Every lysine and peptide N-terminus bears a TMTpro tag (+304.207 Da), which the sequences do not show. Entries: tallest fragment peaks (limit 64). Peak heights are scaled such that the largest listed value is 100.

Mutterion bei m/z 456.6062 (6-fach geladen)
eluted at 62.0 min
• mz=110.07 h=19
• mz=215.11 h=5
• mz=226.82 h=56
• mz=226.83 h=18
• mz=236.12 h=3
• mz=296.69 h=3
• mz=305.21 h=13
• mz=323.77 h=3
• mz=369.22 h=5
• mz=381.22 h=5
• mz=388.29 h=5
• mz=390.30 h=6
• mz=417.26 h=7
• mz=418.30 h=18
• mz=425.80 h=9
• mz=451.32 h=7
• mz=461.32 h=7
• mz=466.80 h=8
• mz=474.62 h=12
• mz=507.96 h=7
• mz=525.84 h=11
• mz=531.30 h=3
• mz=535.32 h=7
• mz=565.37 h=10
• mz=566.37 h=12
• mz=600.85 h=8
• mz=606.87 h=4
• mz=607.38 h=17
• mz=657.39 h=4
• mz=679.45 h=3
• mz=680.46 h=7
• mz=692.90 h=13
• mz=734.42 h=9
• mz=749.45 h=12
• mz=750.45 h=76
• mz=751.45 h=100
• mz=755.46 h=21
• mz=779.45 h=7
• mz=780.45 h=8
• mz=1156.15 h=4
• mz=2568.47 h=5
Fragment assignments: H immonium 110.07; b1+ 418.30; b5++ 607.38; tag ion 305.21; y9++ 692.90; b7+++ 474.62; b4++ 525.84; b2++ 425.80; y5++ 466.80; y7++ 600.85; y6++ 535.32; y1+ 451.32; b3++ 461.32; y10+++ 507.96; y4++ 417.26; a1+ 390.30; y8++ 657.39
Peptide call: LKAEYHALMHVERPK (0.99)
Modified residues: only the fixed ones; Chemical formula: C106[13C]21H207N27[15N]6O30S; Intensity explained: 31%; Bond coverage: 12 of 14; Protein match: Transcription elongation factor GreB (greB, Q6MNW1); Location: 41-55; Taxon: Bdellovibrio bacteriovorus; Observed mass: 2733.594 Da

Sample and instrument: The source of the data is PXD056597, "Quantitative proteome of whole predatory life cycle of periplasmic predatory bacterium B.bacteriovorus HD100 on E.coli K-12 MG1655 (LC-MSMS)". The biological source of the sample is Bdellovibrio bacteriovorus HD100. Sample conditions: strain: HD100 and K-12 MG1655; material: cell pellet; genotype: wild type; medium: Ca/HEPES buffer. Digestion protease: trypsin. Acquisition was done on Orbitrap Fusion Lumos.